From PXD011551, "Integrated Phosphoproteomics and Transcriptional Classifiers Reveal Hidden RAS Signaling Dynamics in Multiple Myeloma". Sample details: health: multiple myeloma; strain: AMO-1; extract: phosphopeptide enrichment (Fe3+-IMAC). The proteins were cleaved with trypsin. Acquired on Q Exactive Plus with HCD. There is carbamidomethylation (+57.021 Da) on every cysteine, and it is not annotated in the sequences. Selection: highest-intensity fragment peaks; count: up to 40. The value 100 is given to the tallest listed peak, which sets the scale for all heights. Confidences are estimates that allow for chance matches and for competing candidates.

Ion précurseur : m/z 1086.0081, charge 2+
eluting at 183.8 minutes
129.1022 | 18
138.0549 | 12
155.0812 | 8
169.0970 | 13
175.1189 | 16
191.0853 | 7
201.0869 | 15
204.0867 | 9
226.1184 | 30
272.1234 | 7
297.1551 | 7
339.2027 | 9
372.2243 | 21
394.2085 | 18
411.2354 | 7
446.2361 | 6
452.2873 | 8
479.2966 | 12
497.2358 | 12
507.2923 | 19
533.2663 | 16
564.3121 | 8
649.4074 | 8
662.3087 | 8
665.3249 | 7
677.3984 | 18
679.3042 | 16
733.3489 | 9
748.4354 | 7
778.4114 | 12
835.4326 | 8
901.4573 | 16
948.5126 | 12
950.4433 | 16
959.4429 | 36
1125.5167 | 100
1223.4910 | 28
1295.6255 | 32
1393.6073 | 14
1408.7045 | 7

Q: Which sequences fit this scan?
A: {"AEAPAGPALGLPS[+79.9663]PEAESGVDR": "near certain"}

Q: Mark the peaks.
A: internal-GP 155.0812 | internal-AP 169.0970 | y1 175.1189 | b2 201.0869 | internal-PAG 226.1184 | b3 272.1234 | internal-APAG 297.1551 | internal-GPAL 339.2027 | internal-PAGPA 394.2085 | y4 446.2361 | internal-PALGL 452.2873 | b6 497.2358 | internal-PAGPAL 507.2923 | y5 533.2663 | y6 662.3087 | b8 665.3249 | y7 733.3489 | b9 778.4114 | b10 835.4326 | y19-H3PO4²⁺ 901.4573 | b11 948.5126 | y19²⁺ 950.4433 | y9 959.4429 | y11-H3PO4 1125.5167 | y11 1223.4910 | y13-H3PO4 1295.6255 | y13 1393.6073 | y14-H3PO4 1408.7045

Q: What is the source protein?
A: Nuclear cap-binding protein subunit 3 (NCBP3, Q53F19), residues 13 to 34.

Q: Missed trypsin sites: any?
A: There are none.

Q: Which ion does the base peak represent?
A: The ion y11-H3PO4 accounts for m/z 1125.5167: the last 11 residues (PSPEAESGVDR), charge 1+ after loss of phosphoric acid.